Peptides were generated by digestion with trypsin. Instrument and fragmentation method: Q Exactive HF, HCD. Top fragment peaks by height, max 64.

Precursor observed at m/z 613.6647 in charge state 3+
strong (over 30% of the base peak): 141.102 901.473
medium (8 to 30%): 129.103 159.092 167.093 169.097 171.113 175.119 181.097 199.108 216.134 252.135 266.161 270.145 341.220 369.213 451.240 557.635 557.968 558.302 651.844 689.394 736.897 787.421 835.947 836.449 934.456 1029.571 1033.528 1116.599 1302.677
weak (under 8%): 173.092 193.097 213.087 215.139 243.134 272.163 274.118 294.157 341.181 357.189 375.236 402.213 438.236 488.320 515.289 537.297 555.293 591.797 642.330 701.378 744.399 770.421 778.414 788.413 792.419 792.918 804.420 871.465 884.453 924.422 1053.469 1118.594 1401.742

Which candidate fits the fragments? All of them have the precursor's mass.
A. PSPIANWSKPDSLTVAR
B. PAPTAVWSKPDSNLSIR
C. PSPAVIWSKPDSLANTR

The answer is B. Matches among the b and y ions: 3 for A, 20 for B and 2 for C.

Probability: 99%
Matched peaks: 141.10 = a2; 159.09 = Imm-W; 169.10 = b2; 171.11 = int. AV; 173.09 = int. TA; 175.12 = y1; 181.10 = int. PT-H2O; 199.11 = int. PT; 213.09 = int. PD; 216.13 = int. SK; 252.14 = int. APT-H2O; 270.15 = int. APT; 272.16 = int. TAV; 274.12 = int. WS; 341.18 = int. KPD; 357.19 = int. AVW; 369.21 = int. PTAV; 375.24 = y3; 402.21 = int. WSK; 438.24 = b5; 451.24 = y8++; 488.32 = y4; 515.29 = y9++; 555.29 = int. PTAVW; 557.64 = y15+++; 557.97 = y15+++ isotope; 558.30 = y15+++ 2nd isotope; 651.84 = y11++; 689.39 = y6; 701.38 = y12++; 736.90 = y13++; 778.41 = y14-H2O++; 787.42 = y14++; 804.42 = y7; 835.95 = y15++; 836.45 = y15++ isotope; 871.47 = y16++; 884.45 = y8-NH3; 901.47 = y8; 1029.57 = y9; 1116.60 = y10; 1302.68 = y11; 1401.74 = y12